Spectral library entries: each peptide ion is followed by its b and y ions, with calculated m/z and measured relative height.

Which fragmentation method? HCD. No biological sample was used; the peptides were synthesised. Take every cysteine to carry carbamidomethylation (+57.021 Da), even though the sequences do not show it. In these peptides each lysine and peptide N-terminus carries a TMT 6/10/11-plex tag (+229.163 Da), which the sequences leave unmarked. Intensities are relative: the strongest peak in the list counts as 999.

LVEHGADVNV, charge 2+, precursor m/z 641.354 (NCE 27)
232.129,100(y2) 331.198,20(y3) 343.254,10(b1) 383.226,50(b5^2+) 418.745,100(b6^2+)
442.323,20(b2) 446.225,10(y4) 476.258,999(b7^2+) 525.793,689(b8^2+) 571.365,60(b3)
574.283,50(y6) 582.814,919(b9^2+) 708.424,110(b4) 711.342,30(y7) 765.446,30(b5)
836.483,30(b6) 951.510,70(b7) 1050.578,60(b8)

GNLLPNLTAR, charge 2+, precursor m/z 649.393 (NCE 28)
175.119,290(y1) 246.156,30(y2) 287.192,80(b1) 347.204,30(y3) 401.235,130(b2)
460.288,30(y4) 514.319,220(b3) 627.403,999(b4) 671.383,390(y6) 784.468,110(y7)
838.498,100(b6) 951.582,60(b7) 1011.595,50(y9) 1052.630,60(b8) 1123.667,100(b9)

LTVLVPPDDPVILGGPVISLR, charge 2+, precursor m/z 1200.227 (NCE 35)
175.119,20(y1) 343.254,130(b1) 444.302,190(b2) 543.370,400(b3) 656.454,999(b4)
684.440,20(y6) 741.462,20(y7) 755.523,879(b5) 798.483,40(y8) 822.970,130(y16^2+)
911.567,40(y9) 1024.651,20(y10) 1064.655,10(b8) 1179.682,30(b9) 1220.772,879(y12)
1335.799,160(y13) 1450.826,60(y14) 1547.879,70(y15) 1644.932,859(y16) 1744.000,80(y17)
1857.084,50(y18) 1956.153,20(y19)

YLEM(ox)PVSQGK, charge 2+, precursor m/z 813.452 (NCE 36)
376.276,200(y1) 393.234,839(b1) 422.758,30(y6^2+) 433.297,440(y2) 506.318,509(b2)
561.356,240(y3) 635.360,999(b3) 648.388,529(y4) 747.456,80(y5) 844.509,919(y6)
978.517,40(b6) 991.544,40(y7) 1065.549,20(b7) 1120.587,30(y8) 1193.607,10(b8)
1233.671,30(y9)

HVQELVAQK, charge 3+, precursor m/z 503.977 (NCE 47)
184.118,30(b1^2+) 233.652,30(b2^2+) 297.682,470(b3^2+) 362.203,220(b4^2+) 367.229,999(b1)
376.276,669(y1) 466.298,669(b2) 504.334,829(y2) 575.371,430(y3) 594.356,340(b3)
674.440,80(y4) 723.399,360(b4) 836.483,40(b5)

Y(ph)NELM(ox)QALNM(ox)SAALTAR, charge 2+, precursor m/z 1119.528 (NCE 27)
175.119,849(y1) 246.156,599(y2) 347.204,899(y3) 460.288,609(y4) 473.200,709(b1)
531.325,629(y5) 587.243,400(b2) 602.362,300(y6) 689.394,589(y7) 716.285,999(b3)
829.369,729(b4) 836.429,210(y8) 950.472,669(y9) 976.405,619(b5) 1104.463,500(b6)
1134.594,360(y11) 1175.500,549(b7) 1262.652,240(y12) 1288.585,490(b8) 1402.628,220(b9)
1409.688,200(y13) 1765.857,210(y16)

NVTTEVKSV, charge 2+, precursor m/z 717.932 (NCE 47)
344.213,999(b1) 443.282,320(b2) 544.329,210(b3) 562.376,180(y3) 645.377,130(b4)
661.445,80(y4) 774.419,260(b5) 790.487,30(y5) 873.488,50(b6) 891.535,40(y6)
992.583,30(y7)

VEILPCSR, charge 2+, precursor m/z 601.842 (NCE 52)
175.119,400(y1) 262.151,140(y2) 329.239,320(b1) 422.182,20(y3) 458.281,999(b2)
519.234,140(y4) 571.365,280(b3) 632.318,40(y5) 684.449,60(b4) 745.403,30(y6)
874.445,10(y7)

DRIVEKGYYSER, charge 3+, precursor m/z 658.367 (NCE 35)
175.119,999(y1) 251.153,60(b2^2+) 304.162,30(y2) 345.197,240(b1) 391.194,40(y3)
421.750,30(b5^2+) 501.298,120(b2) 554.257,30(y4) 566.303,130(y7^2+) 630.825,30(y8^2+)
680.359,100(y9^2+) 710.422,80(b8^2+) 736.901,200(y10^2+) 774.342,70(y6) 791.953,50(b9^2+)
814.952,120(y11^2+) 835.469,70(b10^2+) 842.493,100(b5) 899.991,709(b11^2+)

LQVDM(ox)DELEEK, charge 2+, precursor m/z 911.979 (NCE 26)
343.254,619(b1) 376.276,549(y1) 471.313,490(b2) 505.318,430(y2) 570.381,360(b3)
634.361,200(y3) 685.408,999(b4) 740.856,30(y10^2+) 747.445,250(y4) 832.444,60(b5)
876.488,609(y5) 947.471,400(b6) 991.515,160(y6) 1076.513,130(b7) 1138.550,420(y7)
1189.597,240(b8) 1253.577,210(y8) 1318.640,190(b9) 1352.645,120(y9) 1447.682,160(b10)
1480.704,170(y10)

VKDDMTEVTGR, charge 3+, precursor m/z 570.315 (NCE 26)
175.119,150(y1) 232.140,20(y2) 329.239,40(b1) 333.188,30(y3) 343.752,50(b2^2+)
401.265,699(b3^2+) 432.257,130(y4) 458.779,999(b4^2+) 524.299,60(b5^2+) 561.299,50(y5)
574.823,70(b6^2+) 639.344,340(b7^2+) 662.347,70(y6) 688.878,170(b8^2+) 690.853,100(y10^2+)
739.402,90(b9^2+) 767.913,180(b10^2+) 793.387,400(y7) 908.414,230(y8) 1023.441,30(y9)

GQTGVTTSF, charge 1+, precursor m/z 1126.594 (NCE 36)
253.118,50(y2) 287.192,280(b1) 415.250,450(b2) 516.298,320(b3) 573.319,999(b4)
672.388,659(b5) 773.435,370(b6) 874.483,110(b7) 961.515,70(b8)

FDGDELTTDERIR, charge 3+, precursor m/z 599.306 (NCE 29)
175.119,200(y1) 222.656,210(y3^2+) 287.177,999(y4^2+) 288.203,40(y2) 344.690,40(y5^2+)
377.239,40(b1) 395.214,40(y6^2+) 444.304,20(y3) 445.738,70(y7^2+) 492.266,150(b2)
502.280,280(y8^2+) 549.287,30(b3) 566.801,589(y9^2+) 652.826,250(y11^2+) 664.314,390(b4)
688.374,40(y5) 710.339,50(y12^2+) 754.857,130(b11^2+) 789.421,30(y6) 793.357,330(b5)
811.399,110(b12^2+) 890.469,30(y7) 906.441,90(b6) 1007.488,10(b7) 1223.563,140(b9)
1352.605,20(b10)

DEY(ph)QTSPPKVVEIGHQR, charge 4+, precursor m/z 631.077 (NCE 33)
175.119,60(y1) 220.622,10(y3^2+) 303.178,30(y2) 305.675,40(y5^2+) 345.197,50(b1)
464.616,20(y10^3+) 474.240,120(b2) 496.966,719(y11^3+) 525.977,40(y12^3+) 647.893,50(y9^2+)
696.420,539(y10^2+) 717.269,190(b3) 739.385,150(y6) 740.377,60(b15^3+) 744.946,999(y11^2+)
788.462,210(y12^2+) 838.453,60(y7) 838.986,120(y13^2+) 845.328,160(b4) 937.521,20(y8)
946.376,60(b5) 1033.408,70(b6)